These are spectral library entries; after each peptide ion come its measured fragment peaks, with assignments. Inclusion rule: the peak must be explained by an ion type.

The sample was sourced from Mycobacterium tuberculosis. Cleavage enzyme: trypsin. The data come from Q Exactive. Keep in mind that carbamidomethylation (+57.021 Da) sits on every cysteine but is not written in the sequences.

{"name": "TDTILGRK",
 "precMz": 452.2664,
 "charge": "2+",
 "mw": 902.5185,
 "ms2": {"129.102": [51, "y_1-H2O"], "147.113": [28, "y_1"], "189.088": [54, "a_2"], "217.083": [79, "b_2"], "300.119": [37, "b_3-H2O"], "318.128": [27, "b_3"], "360.235": [46, "y_3"], "473.312": [100, "y_4"], "586.407": [36, "y_5"], "687.443": [58, "y_6"]}}
Reliability: 0.99